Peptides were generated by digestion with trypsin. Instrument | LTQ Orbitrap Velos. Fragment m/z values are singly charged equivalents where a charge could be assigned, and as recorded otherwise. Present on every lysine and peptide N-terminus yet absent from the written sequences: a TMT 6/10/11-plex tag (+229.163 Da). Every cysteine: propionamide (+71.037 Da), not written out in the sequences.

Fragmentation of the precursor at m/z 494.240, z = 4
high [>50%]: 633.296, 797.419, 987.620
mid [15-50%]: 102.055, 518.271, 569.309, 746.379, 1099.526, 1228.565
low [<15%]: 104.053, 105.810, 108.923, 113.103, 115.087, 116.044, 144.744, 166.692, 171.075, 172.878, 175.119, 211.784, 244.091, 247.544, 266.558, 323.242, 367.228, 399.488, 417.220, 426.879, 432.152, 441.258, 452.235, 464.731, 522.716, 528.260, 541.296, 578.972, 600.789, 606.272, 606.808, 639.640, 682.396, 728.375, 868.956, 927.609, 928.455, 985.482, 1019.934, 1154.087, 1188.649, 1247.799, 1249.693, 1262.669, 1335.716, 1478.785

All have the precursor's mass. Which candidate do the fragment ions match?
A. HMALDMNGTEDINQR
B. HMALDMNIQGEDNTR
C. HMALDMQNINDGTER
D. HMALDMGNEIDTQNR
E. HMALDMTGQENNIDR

The peptide is HMALDMGNEIDTQNR (D).

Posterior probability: 0.99
Peak identities:
633.296	y5
797.419	b5
1228.565	b9
102.055	imm E
1099.526	b8
569.309	b3
518.271	y4
746.379	y6
104.053	imm M
985.482	b7
464.731	b6 2+
367.228	b1
682.396	b4
606.272	b9-NH3 2+
417.220	y3
728.375	y6-H2O
432.152	int. MGNE
928.455	b6
244.091	int. NE
175.119	y1